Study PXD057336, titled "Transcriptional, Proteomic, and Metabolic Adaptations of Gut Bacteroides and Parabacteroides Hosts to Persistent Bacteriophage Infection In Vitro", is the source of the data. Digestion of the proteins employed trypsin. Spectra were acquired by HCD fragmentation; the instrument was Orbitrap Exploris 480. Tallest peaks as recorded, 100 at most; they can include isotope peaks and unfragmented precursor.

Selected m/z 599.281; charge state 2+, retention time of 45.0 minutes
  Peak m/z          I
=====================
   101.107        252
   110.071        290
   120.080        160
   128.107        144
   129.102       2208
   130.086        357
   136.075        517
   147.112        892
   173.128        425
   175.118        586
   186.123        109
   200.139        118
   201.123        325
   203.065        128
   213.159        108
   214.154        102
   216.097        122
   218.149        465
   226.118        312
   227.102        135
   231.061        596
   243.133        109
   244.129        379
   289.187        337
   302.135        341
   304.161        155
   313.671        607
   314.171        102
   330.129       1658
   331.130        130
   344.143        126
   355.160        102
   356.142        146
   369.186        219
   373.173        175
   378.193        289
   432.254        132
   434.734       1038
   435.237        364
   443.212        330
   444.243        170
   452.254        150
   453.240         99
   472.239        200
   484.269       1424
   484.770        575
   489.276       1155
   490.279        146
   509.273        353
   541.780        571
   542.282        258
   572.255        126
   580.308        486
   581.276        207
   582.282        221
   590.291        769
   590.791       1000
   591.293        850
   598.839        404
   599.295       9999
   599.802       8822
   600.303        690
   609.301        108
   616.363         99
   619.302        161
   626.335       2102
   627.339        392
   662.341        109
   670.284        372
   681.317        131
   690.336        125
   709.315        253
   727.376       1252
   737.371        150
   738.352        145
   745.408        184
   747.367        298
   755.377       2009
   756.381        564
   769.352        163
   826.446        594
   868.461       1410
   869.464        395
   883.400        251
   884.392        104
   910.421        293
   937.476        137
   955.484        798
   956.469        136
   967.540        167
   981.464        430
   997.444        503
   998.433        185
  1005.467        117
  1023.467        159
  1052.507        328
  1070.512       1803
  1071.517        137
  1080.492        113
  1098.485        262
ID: VTNNVNDYMK, 90%
Modified residues: none; Chemical formula: C50H80N14O18S; Share of listed intensity explained: 11%; Bonds covered: 6 of 9
Annotation:
m/z 129.102: y1-H2O
m/z 147.112: y1
m/z 136.075: imm. Y
m/z 997.444: y8
m/z 173.128: a2
m/z 670.284: y5
m/z 130.086: y1-NH3
m/z 201.123: b2
m/z 1098.485: y9
m/z 101.107: imm. K
m/z 883.400: y7
m/z 769.352: y6
Likely also present: KDEVFAGYAAK (2+, m/z 599.81): y2 218.149, b2 244.129, y3 289.187, b3 373.173, b4 472.239, y5 509.273, y6 580.308, b5 619.302, y7 727.376, b7 747.367, y8 826.446, b8 910.421, y9 955.484, b9 981.464, b10 1052.507, y10 1070.512